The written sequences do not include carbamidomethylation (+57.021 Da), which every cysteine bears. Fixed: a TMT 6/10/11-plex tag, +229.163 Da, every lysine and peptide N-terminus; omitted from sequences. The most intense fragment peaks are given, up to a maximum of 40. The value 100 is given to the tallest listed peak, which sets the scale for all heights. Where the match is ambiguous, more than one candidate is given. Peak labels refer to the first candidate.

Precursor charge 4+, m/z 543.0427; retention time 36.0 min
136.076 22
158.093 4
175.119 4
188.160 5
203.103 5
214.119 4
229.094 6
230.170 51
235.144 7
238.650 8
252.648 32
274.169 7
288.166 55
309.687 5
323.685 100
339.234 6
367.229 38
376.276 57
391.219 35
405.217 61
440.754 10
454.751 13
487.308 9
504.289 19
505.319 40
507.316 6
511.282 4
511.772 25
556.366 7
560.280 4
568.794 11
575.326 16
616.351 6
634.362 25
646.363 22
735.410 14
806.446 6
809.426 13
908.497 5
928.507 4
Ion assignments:
136.076 → imm(Y)
214.119 → int. VN
229.094 → int. NN
230.170 → cleaved tag
252.648 → b2++
288.166 → b3++
323.685 → b4++
339.234 → a1
367.229 → b1
376.276 → y1
405.217 → b5++
454.751 → b6++
487.308 → y2-H2O
504.289 → b2
505.319 → y2
511.772 → b7++
560.280 → b8-NH3++
568.794 → b8++
575.326 → b3
616.351 → y3-H2O
634.362 → y3
646.363 → b4
735.410 → y4
806.446 → y5
809.426 → b5
908.497 → b6
Potential peptides:
- HHAAYVNNLNATEEK 99%
Modifications: only the fixed ones
Formula: C89[13C]8H151N25[15N]2O29
Theoretical neutral mass: 2168.1380 Da
Explained intensity: 86%
Cleavages seen: 13 of 14
Organism: Mus musculus
Neutral mass: 2168.142 Da
Order taken from the database: L9-N10

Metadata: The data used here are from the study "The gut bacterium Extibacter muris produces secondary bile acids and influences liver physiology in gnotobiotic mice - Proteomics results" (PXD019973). The sample was taken from Mus musculus. The digestion used trypsin. Measurements were performed with Q Exactive HF as the instrument.